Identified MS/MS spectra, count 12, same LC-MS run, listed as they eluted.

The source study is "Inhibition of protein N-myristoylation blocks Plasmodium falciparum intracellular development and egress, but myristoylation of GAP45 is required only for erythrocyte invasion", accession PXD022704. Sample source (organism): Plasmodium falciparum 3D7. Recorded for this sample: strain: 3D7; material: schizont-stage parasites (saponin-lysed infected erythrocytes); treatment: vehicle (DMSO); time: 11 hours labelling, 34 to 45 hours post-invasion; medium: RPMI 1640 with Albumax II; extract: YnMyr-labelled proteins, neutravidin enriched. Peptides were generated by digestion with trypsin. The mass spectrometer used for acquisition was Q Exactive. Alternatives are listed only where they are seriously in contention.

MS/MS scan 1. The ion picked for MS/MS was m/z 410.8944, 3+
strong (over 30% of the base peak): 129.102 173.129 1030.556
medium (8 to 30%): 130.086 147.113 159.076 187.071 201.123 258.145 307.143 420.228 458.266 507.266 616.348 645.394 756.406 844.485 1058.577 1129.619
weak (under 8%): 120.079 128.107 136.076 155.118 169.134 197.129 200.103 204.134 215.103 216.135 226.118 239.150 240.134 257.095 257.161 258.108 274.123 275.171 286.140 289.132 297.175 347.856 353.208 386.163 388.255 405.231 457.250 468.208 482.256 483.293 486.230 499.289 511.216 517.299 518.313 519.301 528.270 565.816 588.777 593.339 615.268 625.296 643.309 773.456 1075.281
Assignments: y1-H2O = 129.10, y1-NH3 = 130.09, y1 = 147.11, int. DA-CO = 159.08, a2 = 173.13, int. DA = 187.07, int. AQ = 200.10, b2 = 201.12, int. VD = 215.10, y2-H2O = 257.16, int. DAA = 258.11, y2-NH3 = 258.15, y2 = 275.17, int. VDA = 286.14, y3 = 388.26, y8++ = 458.27, y4-H2O = 499.29, y9-NH3++ = 507.27, y4 = 517.30, y5 = 645.39, y6 = 773.46, y7 = 844.49, y9 = 1030.56, y10 = 1129.62
Peptide call: TVDAAQKEIQK
Chance of being right: 0.99
Monoisotopic mass: 1229.6616 Da; Intensity explained: 70%

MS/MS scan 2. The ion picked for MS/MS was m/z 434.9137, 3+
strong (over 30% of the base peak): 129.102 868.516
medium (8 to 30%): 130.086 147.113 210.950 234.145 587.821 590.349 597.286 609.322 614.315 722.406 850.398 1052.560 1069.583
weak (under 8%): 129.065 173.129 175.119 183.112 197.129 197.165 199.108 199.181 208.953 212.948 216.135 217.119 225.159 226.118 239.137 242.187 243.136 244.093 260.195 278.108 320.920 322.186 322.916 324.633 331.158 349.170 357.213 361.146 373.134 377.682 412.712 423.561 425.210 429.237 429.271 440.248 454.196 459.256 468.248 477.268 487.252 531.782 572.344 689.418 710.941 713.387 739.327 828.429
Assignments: y1-H2O = 129.10, y1-NH3 = 130.09, y1 = 147.11, y2-H2O = 216.14, y2-NH3 = 217.12, b2-NH3 = 225.16, y2 = 234.15, y4++ = 239.14, b2 = 242.19, b4++ = 243.14, int. EN = 244.09, y3-H2O = 331.16, y3 = 349.17, int. LKD = 357.21, int. ENE = 373.13, prec-NH3+++ = 429.24, y4-H2O = 459.26, b4-NH3 = 468.25, y4 = 477.27, y5-H2O = 572.34, y10++ = 587.82, y5 = 590.35, b5-NH3 = 597.29, b5 = 614.32, y6 = 689.42, b6 = 713.39, b9-NH3 = 1052.56, b9 = 1069.58
Peptide call: KLENEVLKDSK
Chance of being right: 0.99
Monoisotopic mass: 1301.7191 Da; Intensity explained: 50%

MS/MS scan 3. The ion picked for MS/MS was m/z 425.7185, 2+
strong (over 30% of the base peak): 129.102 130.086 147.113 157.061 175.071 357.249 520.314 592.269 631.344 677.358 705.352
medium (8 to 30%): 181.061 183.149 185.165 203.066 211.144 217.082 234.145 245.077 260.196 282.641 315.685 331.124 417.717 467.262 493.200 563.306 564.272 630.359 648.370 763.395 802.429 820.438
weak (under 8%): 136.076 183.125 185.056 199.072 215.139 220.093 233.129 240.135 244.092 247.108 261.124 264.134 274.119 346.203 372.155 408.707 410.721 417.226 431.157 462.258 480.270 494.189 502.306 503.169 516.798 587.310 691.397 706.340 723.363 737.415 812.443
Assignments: y1-H2O = 129.10, y1-NH3 = 130.09, imm Y = 136.08, y1 = 147.11, a2 = 175.07, int. PI-CO = 183.15, b2-H2O = 185.06, b2 = 203.07, int. PI = 211.14, int. YP-CO = 233.13, int. DQ = 244.09, y2 = 260.20, int. YP = 261.12, b3 = 331.12, y3 = 357.25, b4 = 494.19, y4 = 520.31, y5-NH3 = 631.34, y5 = 648.37, y6 = 763.40
Peptide call: SDQYPIK
Chance of being right: 0.99
Monoisotopic mass: 849.4232 Da; Intensity explained: 53%

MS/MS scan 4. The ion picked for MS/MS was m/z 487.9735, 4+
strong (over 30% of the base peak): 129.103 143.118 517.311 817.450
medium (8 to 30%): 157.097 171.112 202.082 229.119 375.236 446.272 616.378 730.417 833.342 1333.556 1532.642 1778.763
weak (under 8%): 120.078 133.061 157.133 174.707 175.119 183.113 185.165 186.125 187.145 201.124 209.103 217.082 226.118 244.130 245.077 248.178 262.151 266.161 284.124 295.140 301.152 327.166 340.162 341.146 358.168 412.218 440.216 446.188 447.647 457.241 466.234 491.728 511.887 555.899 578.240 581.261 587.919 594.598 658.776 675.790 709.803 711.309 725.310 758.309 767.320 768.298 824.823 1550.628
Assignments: imm F = 120.08, y1 = 133.06, a2 = 143.12, b2 = 171.11, y4-NH3 = 446.19, y14+++ = 555.90, y5 = 578.24, y11++ = 675.79, y12++ = 711.31, y6 = 725.31, y13-NH3++ = 767.32, y14-NH3++ = 824.82, y14++ = 833.34, y11-NH3 = 1333.56, y13-H2O = 1532.64, y15 = 1778.76
Peptide call: AVLDEAHKEAC(+57.02)FDKSDN
Chance of being right: 0.99
Monoisotopic mass: 1947.8633 Da; Intensity explained: 29%
Another precursor seems to contribute: GVSNVAALSR (2+, m/z 487.27): b2 = 157.10, y1 = 175.12, b3 = 244.13, y2 = 262.15, y3 = 375.24, y4 = 446.27, b5 = 457.24, y5 = 517.31, y6 = 616.38, y7 = 730.42, y8 = 817.45

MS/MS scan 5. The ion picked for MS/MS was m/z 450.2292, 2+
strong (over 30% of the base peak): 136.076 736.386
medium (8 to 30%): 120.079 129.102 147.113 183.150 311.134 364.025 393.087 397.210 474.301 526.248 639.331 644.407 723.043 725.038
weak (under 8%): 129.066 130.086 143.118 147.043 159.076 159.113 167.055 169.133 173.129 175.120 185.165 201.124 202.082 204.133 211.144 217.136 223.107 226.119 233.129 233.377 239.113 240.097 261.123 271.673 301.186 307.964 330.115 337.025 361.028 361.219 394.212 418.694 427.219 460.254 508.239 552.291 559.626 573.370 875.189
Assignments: y1-H2O = 129.10, y1-NH3 = 130.09, imm Y = 136.08, y1 = 147.11, int. PI-CO = 183.15, int. PI = 211.14, a2 = 233.13, b2 = 261.12, y3 = 397.21, int. PIES = 427.22, y4-H2O = 508.24, y4 = 526.25, y5 = 639.33, y6 = 736.39
Peptide call: YPIESYK
Chance of being right: 0.98
Monoisotopic mass: 898.4436 Da; Intensity explained: 57%

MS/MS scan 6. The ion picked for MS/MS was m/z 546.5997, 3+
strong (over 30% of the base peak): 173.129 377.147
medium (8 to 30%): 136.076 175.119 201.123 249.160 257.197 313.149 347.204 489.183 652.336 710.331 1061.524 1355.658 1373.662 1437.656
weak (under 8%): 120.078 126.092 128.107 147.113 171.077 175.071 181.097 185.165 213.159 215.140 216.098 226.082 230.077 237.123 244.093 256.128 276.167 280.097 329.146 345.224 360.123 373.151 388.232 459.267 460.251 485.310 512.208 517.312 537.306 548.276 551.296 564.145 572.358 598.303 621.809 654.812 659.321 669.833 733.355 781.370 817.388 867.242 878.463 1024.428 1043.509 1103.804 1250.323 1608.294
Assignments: imm F = 120.08, a2 = 173.13, b2 = 201.12, y2-CH4SO = 216.10, int. EN-H2O = 226.08, int. EN = 244.09, y2 = 280.10, y3-CH4SO = 313.15, y3-NH3 = 360.12, y3 = 377.15, int. KDKL = 485.31, y11++ = 654.81, y12-H2O++ = 710.33, y6 = 733.36, y12-CH4SO = 1373.66, y12 = 1437.66
Peptide call: SIENFGEKDKLPM(+15.99)N
Chance of being right: 0.90
Monoisotopic mass: 1636.7767 Da; Intensity explained: 51%

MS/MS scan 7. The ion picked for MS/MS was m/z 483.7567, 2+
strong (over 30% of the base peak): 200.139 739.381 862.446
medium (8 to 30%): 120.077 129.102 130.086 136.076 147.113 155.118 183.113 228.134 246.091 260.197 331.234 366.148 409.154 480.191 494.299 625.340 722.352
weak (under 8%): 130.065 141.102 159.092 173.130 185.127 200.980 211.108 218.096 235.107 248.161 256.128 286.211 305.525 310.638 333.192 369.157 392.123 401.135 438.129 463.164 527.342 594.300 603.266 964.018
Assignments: y1-H2O = 129.10, y1-NH3 = 130.09, imm Y = 136.08, y1 = 147.11, int. AL = 185.13, a2 = 200.14, b2-NH3 = 211.11, int. NM-CO = 218.10, b2 = 228.13, int. YA = 235.11, int. NM = 246.09, y2 = 260.20, y3 = 331.23, int. MYA = 366.15, int. NMY = 409.15, int. NMYA = 480.19, y4 = 494.30, y5 = 625.34, y6-NH3 = 722.35, y6 = 739.38
Peptide call: NINMYALK
Chance of being right: 0.99
Monoisotopic mass: 965.5004 Da; Intensity explained: 71%

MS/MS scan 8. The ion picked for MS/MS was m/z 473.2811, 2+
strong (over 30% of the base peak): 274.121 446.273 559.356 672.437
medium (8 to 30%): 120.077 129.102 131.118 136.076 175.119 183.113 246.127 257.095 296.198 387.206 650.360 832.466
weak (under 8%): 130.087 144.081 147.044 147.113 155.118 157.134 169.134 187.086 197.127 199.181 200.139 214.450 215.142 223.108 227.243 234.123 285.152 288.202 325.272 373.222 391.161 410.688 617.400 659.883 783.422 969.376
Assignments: y1 = 175.12, a2 = 246.13, b2 = 274.12, y2 = 288.20, b3 = 387.21, y4 = 446.27, y5 = 559.36, y6 = 672.44, y7 = 832.47
Peptide call: LC(+57.02)LIGTLR
Chance of being right: 0.99
Monoisotopic mass: 944.5477 Da; Intensity explained: 62%

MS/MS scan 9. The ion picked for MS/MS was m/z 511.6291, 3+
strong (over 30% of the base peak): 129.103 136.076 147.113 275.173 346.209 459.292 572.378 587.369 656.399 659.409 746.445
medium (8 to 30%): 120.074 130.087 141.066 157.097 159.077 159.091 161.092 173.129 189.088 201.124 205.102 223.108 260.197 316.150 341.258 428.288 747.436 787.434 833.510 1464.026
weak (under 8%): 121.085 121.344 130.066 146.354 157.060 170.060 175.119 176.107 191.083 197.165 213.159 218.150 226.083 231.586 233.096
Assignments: y1-H2O = 129.10, y1-NH3 = 130.09, y1 = 147.11, y2-NH3 = 201.12, int. LV = 213.16, y2 = 218.15, y3 = 275.17, int. SLD = 316.15, b3 = 341.26, y4 = 346.21, b4 = 428.29, y5 = 459.29, y6 = 572.38, b6 = 656.40, y7 = 659.41, y8 = 746.45, b7 = 787.43
Peptide call: KLVSLDMSSLIAGAK
Chance of being right: 0.99
Monoisotopic mass: 1531.8644 Da; Intensity explained: 66%

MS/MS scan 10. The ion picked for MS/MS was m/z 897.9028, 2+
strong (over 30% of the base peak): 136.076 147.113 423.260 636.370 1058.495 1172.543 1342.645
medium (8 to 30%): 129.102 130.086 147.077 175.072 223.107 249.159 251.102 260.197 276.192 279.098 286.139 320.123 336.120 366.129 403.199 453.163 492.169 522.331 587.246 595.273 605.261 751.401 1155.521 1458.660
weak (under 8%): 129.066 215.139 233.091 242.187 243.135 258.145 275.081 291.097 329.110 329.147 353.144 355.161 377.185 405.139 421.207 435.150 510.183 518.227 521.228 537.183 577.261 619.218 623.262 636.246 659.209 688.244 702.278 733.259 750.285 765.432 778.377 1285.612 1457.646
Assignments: y1-H2O = 129.10, y1-NH3 = 130.09, imm Y = 136.08, a2 = 147.08, y1 = 147.11, b2 = 175.07, int. SY-CO = 223.11, int. SY-H2O = 233.09, y2-H2O = 242.19, int. SY = 251.10, y2 = 260.20, int. NC(+57.02) = 275.08, int. YD = 279.10, int. DGL = 286.14, b3-H2O = 320.12, int. DNV = 329.15, int. YDG = 336.12, int. SYD = 366.13, int. NVY = 377.19, y3 = 423.26, b4-H2O = 435.15, b4 = 453.16, b5-H2O = 492.17, b5 = 510.18, y4 = 522.33, a6 = 595.27, b6-H2O = 605.26, b6 = 623.26, y5 = 636.37, y6 = 751.40, y8 = 1058.50, y9-NH3 = 1155.52, y9 = 1172.54, y10 = 1285.61, y11 = 1342.65
Peptide call: SSYDGLNC(+57.02)FDNVYIK
Chance of being right: 0.99
Monoisotopic mass: 1793.7931 Da; Intensity explained: 83%

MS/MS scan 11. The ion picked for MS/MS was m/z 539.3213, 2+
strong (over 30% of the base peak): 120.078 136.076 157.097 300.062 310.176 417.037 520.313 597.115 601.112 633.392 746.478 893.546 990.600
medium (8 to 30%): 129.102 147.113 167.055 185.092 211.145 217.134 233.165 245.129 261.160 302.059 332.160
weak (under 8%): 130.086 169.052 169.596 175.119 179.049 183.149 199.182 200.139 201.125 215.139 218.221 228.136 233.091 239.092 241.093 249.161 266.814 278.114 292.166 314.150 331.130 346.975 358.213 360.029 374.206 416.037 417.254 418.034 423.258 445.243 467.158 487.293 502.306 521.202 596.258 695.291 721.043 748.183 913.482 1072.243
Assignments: y1-H2O = 129.10, y1-NH3 = 130.09, imm Y = 136.08, y1 = 147.11, a2 = 157.10, int. LP-CO = 183.15, b2 = 185.09, int. LP = 211.15, int. PF-CO = 217.13, int. FL-CO = 233.17, int. PF = 245.13, int. FL = 261.16, y2-H2O = 292.17, y2 = 310.18, b3-H2O = 314.15, b3 = 332.16, int. PFL = 358.21, int. PLY = 374.21, y3 = 423.26, b4 = 445.24, y8-NH3++ = 487.29, y4 = 520.31, y5 = 633.39, y6 = 746.48, y7 = 893.55, y8 = 990.60
Peptide call: SPFLLPLYK
Chance of being right: 0.99
Monoisotopic mass: 1076.6270 Da; Intensity explained: 58%

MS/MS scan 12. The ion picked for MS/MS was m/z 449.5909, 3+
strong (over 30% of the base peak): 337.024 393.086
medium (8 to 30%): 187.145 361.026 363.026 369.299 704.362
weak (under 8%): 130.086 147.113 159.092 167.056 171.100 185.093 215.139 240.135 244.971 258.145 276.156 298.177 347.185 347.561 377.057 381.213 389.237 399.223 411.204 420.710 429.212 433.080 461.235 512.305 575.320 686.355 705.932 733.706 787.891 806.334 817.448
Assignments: y1-NH3 = 130.09, y1 = 147.11, imm W = 159.09, a2 = 187.15, b2 = 215.14, y2-H2O = 258.15, y2 = 276.16, b3-H2O = 298.18, y3 = 389.24, b4-H2O = 399.22, int. LEW-H2O = 411.20, int. LEW = 429.21, b5-H2O = 512.31, y4 = 575.32, y5-H2O = 686.36, y5 = 704.36, y6 = 817.45
Peptide call: TITTILEWLEK
Chance of being right: 0.99
Monoisotopic mass: 1345.7493 Da; Intensity explained: 25%